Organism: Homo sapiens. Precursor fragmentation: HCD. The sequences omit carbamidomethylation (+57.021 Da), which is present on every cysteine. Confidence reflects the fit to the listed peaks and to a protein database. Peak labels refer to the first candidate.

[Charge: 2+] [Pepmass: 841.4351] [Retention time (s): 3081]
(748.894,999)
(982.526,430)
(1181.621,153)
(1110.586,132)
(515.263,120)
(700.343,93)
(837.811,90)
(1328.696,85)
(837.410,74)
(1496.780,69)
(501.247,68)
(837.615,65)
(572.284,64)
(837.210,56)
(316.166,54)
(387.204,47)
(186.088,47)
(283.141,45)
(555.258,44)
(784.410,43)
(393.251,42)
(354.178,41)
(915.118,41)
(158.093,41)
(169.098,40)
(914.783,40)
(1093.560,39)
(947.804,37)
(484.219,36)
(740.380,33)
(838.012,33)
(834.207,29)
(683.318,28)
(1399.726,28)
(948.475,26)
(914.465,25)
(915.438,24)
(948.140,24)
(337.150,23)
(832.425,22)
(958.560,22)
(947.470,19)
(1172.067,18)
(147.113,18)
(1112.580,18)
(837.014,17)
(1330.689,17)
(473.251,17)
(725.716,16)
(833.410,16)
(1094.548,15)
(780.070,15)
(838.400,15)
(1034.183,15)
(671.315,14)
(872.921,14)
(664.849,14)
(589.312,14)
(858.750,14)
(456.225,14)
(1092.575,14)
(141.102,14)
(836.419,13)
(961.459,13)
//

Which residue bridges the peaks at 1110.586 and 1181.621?
The distance between the peaks is 71.035, which fits the residue mass of alanine (A), 71.037.

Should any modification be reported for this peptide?
No modifications to list.

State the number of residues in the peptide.
It has 15 residues.

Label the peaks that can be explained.
147.11 y1; 393.25 y3; 982.53 y8; 1110.59 y9; 1181.62 y10; 1328.70 y11; 664.85 y11 2+; 1399.73 y12; 1496.78 y13; 748.89 y13 2+; 784.41 y14 2+; 186.09 b2; 283.14 b3; 354.18 b4; 501.25 b5; 572.28 b6; 700.34 b7; 1092.58 y9-H2O; 1093.56 y9-NH3; 740.38 y13-NH3 2+; 337.15 b4-NH3; 484.22 b5-NH3; 555.26 b6-NH3; 683.32 b7-NH3; 158.09 a2; 473.25 a5; 832.43 p-H2O 2+; 141.10 int AP-CO; 169.10 int AP; 316.17 int PAF; 387.20 int APAF; 515.26 int PAFAQ

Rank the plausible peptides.
NAPAFAQPEYTVFVK
Est. probability: 99%

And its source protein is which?
Protocadherin alpha-11 (PCDHA11, Q9Y5I1), residues 450 to 464; number of other genes with the same peptide: 8.

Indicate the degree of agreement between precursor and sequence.
The computed m/z is 841.4329; the error is therefore +2.7 ppm.

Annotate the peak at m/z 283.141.
Peak at m/z 283.141, assigned b3: the first 3 residues (NAP), charge 1+.

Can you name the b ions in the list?
b2, b3, b4, b5, b6 and b7.